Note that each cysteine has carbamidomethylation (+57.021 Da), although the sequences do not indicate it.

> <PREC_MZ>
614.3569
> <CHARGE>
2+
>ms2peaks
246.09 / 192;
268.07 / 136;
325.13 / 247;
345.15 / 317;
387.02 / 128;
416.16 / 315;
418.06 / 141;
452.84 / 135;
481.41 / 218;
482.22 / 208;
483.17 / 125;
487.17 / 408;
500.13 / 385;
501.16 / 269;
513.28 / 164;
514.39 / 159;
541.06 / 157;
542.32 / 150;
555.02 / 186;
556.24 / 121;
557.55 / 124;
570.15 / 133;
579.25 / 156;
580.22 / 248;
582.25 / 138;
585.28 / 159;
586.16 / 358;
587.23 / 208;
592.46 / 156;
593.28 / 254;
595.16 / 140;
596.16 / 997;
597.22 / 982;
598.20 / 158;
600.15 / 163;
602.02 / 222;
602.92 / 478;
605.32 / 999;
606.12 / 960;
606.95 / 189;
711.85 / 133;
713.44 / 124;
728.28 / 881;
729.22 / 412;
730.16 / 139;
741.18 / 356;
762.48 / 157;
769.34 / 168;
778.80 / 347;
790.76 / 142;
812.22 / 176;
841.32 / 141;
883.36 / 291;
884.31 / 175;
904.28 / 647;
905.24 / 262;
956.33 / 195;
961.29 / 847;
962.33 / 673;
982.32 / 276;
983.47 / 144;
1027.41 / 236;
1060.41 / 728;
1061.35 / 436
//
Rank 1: ISADILQAAVAR (confident, 99%)
Modifications: none | Monoisotopic mass: 1226.6983 Da | Error: +0.8 ppm | Intensity explained: 32% | Cleavages seen: 8 of 11 | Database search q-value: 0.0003 | Protein's organism: Ceratopteris richardii | Neutral mass: 1226.699 Da
Interpreted peaks: 246.09 (y2), 345.15 (y3), 387.02 (b4), 416.16 (y4), 487.17 (y5), 500.13 (b5), 585.28 (a6), 595.16 (b6-H2O), 605.32 (prec-H2O 2+), 728.28 (y7), 729.22 (y7 isotope), 741.18 (b7), 812.22 (b8), 841.32 (y8), 883.36 (b9), 884.31 (b9 isotope), 956.33 (y9), 982.32 (b10), 983.47 (b10 isotope), 1027.41 (y10)

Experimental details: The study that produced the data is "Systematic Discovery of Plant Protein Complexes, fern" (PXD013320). The sample comes from Ceratopteris richardii. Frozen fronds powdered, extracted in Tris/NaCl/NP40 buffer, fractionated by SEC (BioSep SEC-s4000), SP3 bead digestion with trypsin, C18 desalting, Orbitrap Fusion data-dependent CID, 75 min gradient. Sample details: run type: fraction series; material: frond extract; extract: native extract, size exclusion chromatography. The digesting enzyme was trypsin. These spectra were measured on Orbitrap Fusion. Fragment masses are of low resolution, good to about 0.5 m/z.